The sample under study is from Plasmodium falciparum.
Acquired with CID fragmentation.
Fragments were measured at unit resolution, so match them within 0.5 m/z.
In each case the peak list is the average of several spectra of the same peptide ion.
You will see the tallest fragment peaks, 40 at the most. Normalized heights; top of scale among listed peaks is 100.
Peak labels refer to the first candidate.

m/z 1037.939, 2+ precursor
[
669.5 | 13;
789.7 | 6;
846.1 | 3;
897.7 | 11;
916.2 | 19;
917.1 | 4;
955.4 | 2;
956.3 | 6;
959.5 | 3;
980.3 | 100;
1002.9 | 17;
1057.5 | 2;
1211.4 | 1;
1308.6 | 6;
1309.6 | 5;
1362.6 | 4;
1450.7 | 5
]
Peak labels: y6 at 669.5, y12 at 1362.6, y14++ +KS at 789.7, y16++ +SE at 897.7, b9 at 1057.5, b9-H3PO4 at 959.5, b12-H3PO4 at 1308.6, b17-H3PO4++ at 916.2, b12-H3PO4 isotope at 1309.6
Top candidate: S[Phospho]NSEKSSQEFSDASNHIK
Reliability: 55%
Other contenders: SNS[Phospho]EKSSQEFSDASNHIK, probability 25%; SNSEKS[Phospho]SQEFSDASNHIK, probability 5%
Localization is not certain.